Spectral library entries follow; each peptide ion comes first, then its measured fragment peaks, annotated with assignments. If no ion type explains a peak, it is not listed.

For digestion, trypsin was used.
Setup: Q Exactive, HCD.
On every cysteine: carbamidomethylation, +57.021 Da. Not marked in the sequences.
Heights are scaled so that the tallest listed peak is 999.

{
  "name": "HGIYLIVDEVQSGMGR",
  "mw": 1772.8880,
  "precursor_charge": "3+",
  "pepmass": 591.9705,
  "ions": [[136.075, 300, "imm Y"], [143.118, 74, "internal-GI-CO"], [158.092, 91, "y1-NH3"], [171.112, 92, "internal-GI"], [175.119, 223, "y1"], [187.107, 108, "internal-VD-CO"], [195.087, 135, "b2"], [200.139, 81, "internal-VQ-CO"], [215.102, 236, "internal-VD"], [215.113, 96, "y2-NH3"], [217.081, 87, "internal-DE-CO"], [228.134, 106, "internal-VQ"], [232.140, 164, "y2"], [245.076, 321, "internal-DE"], [290.160, 91, "b3-H2O"], [308.171, 253, "b3"], [309.144, 150, "y6-H2O^2"], [334.175, 77, "internal-GIY"], [344.144, 151, "internal-VDE"], [359.173, 91, "y7-NH3^2"], [363.180, 83, "y3"], [420.202, 416, "y4"], [471.234, 349, "b4"], [507.234, 831, "y5"], [556.323, 179, "a5"], [584.318, 992, "b5"], [617.281, 156, "y6-H2O"], [618.264, 319, "y6-NH3"], [635.292, 999, "y6"], [669.407, 131, "a6"], [697.402, 918, "b6"], [717.339, 500, "y7-NH3"], [734.359, 317, "y7"], [796.470, 181, "b7"], [863.402, 187, "y8"], [911.496, 307, "b8"], [978.429, 398, "y9"], [1040.539, 317, "b9"], [1077.498, 129, "y10"]]
}
P(correct): 99%

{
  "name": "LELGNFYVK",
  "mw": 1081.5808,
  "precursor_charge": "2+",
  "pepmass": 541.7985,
  "ions": [[84.045, 31, "imm E-H2O"], [84.081, 72, "imm K-NH3"], [86.097, 999, "imm L/I"], [87.056, 21, "imm N"], [102.055, 93, "imm E"], [120.081, 130, "imm F"], [129.102, 78, "y1-H2O"], [130.086, 55, "y1-NH3"], [136.075, 87, "imm Y"], [143.118, 21, "internal-LG-CO"], [147.113, 95, "y1"], [171.113, 13, "internal-LG"], [172.071, 26, "internal-GN"], [215.139, 502, "a2"], [225.123, 11, "b2-H2O"], [243.133, 281, "b2"], [246.181, 46, "y2"], [283.143, 11, "internal-FY-CO"], [285.155, 34, "internal-LGN"], [311.138, 19, "internal-FY"], [319.139, 56, "internal-GNF"], [409.243, 56, "y3"], [425.180, 14, "internal-NFY"], [432.224, 23, "internal-LGNF"], [482.203, 25, "internal-GNFY"], [556.312, 27, "y4"], [670.354, 14, "y5"], [727.376, 94, "y6"], [840.459, 163, "y7"], [951.489, 17, "y8-H2O"], [969.503, 35, "y8"]]
}
P(correct): 99%

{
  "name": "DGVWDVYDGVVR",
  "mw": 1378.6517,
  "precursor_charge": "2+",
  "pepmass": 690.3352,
  "ions": [[136.076, 133, "imm Y"], [145.061, 42, "a2"], [158.092, 24, "y1-NH3"], [159.092, 999, "imm W"], [173.056, 198, "b2"], [175.119, 250, "y1"], [187.108, 32, "internal-DV-CO"], [215.103, 22, "internal-DV"], [244.129, 228, "a3"], [257.160, 57, "y2-NH3"], [258.160, 28, "internal-VW-CO"], [272.124, 339, "b3"], [274.118, 18, "internal-WD-CO"], [274.187, 76, "y2"], [286.155, 33, "internal-VW"], [302.113, 256, "internal-WD"], [336.119, 21, "internal-YDG"], [371.192, 21, "internal-DGVV"], [373.255, 20, "y3"], [401.182, 77, "internal-VWD"], [413.251, 17, "y4-NH3"], [430.277, 586, "y4"], [435.187, 23, "internal-VYDG"], [458.202, 94, "b4"], [545.304, 190, "y5"], [546.262, 40, "y9-NH3^2"], [555.220, 23, "b5-H2O"], [573.230, 49, "b5"], [708.367, 545, "y6"], [807.435, 454, "y7"], [905.432, 17, "y8-NH3"], [922.462, 665, "y8"], [1091.520, 19, "y9-NH3"], [1108.542, 525, "y9"]]
}
P(correct): 99%

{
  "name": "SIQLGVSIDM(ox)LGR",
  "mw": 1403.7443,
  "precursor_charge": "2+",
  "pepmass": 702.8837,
  "ions": [[101.071, 692, "imm Q"], [173.128, 999, "a2"], [175.119, 169, "y1"], [201.123, 553, "b2"], [214.155, 196, "internal-IQ-CO"], [232.140, 81, "y2"], [242.150, 218, "internal-IQ"], [244.129, 37, "internal-GVS"], [299.171, 75, "internal-QLG"], [311.171, 46, "b3-H2O"], [329.182, 573, "b3"], [345.225, 44, "y3"], [428.261, 141, "y4-CH4SO"], [442.266, 46, "b4"], [481.277, 53, "b5-H2O"], [492.259, 99, "y4"], [499.286, 45, "b5"], [543.288, 64, "y5-CH4SO"], [593.816, 91, "y11-H2O^2"], [607.287, 124, "y5"], [656.371, 57, "y6-CH4SO"], [720.369, 83, "y6"], [743.405, 316, "y7-CH4SO"], [807.402, 374, "y7"], [842.472, 98, "y8-CH4SO"], [899.494, 462, "y9-CH4SO"], [906.471, 99, "y8"], [963.492, 427, "y9"], [1012.579, 226, "y10-CH4SO"], [1076.577, 224, "y10"], [1204.636, 44, "y11"]]
}
P(correct): 99%